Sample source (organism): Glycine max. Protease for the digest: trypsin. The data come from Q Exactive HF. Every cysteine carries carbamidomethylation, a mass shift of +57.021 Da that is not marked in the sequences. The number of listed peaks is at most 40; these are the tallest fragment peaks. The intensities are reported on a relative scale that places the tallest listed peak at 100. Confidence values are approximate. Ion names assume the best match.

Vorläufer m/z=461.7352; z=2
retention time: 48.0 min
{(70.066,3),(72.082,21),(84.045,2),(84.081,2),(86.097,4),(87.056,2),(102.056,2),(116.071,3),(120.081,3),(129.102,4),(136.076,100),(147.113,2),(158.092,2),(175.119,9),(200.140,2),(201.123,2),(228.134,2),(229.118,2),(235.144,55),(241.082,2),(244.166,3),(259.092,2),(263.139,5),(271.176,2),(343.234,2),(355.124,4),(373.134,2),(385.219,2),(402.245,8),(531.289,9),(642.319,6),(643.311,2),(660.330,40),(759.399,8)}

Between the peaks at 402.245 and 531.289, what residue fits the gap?
The match is glutamate (E): gap 129.044, residue mass 129.043.

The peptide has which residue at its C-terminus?
Residue: arginine (R).

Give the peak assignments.
mz,ion
136.076,immonium Y
235.144,a2
660.330,y5
72.082,immonium V
531.289,y4
175.119,y1
759.399,y6
402.245,y3
642.319,y5-18
263.139,b2
86.097,immonium L/I
355.124,int. EEN-18
385.219,y3-17
228.134,int. NL
271.176,y2-17
158.092,y1-17
201.123,int. VE-28
229.118,int. VE
84.045,immonium E-18
373.134,int. EEN
200.140,int. NL-28
241.082,int. EE-18
259.092,int. EE
102.056,immonium E
87.056,immonium N

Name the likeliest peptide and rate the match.
YVEENLR
Est. probability: 99%

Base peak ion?
The ion observed at m/z 136.076 is immonium Y. It represents the immonium ion of tyrosine.

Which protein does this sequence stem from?
glutathione transferase (GSTU30, Q9FQF0), residues 35 to 41; it is shared, with other genes numbering 4.

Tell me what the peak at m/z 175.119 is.
Peak m/z 175.119 -> y1: the last residue (R), charge 1+.